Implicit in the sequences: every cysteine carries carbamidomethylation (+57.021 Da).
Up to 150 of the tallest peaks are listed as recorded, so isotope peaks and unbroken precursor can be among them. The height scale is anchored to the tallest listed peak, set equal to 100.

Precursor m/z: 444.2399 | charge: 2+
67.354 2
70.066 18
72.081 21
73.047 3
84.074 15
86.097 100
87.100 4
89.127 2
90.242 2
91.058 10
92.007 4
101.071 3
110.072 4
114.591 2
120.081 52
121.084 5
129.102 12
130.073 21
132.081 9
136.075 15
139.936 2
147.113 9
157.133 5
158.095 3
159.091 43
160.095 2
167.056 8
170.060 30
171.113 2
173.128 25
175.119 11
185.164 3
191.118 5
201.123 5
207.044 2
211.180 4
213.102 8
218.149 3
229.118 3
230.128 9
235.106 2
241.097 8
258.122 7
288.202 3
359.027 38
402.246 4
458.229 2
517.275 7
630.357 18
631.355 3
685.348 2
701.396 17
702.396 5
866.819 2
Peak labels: {"86.097": "imm(L/I)", "159.091": "imm(W)", "630.357": "y5", "701.396": "y6", "175.119": "y1", "230.128": "a2", "258.122": "b2", "517.275": "y4", "702.396": "y6 13C", "402.246": "y3", "87.100": "imm(L/I) 13C", "288.202": "y2", "158.095": "y1-NH3", "631.355": "y5 13C", "160.095": "imm(W) 13C"}
Best hit: WAIDNLR [tentative] or WALDNLR [tentative]

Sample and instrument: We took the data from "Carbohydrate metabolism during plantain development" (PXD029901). The sample derives from Musa AAB Group. The sample: material: fruit pulp; extract: phenol extraction, ammonium acetate precipitation, tryptic digest. Enzyme: trypsin. Note that the instrument was Q Exactive.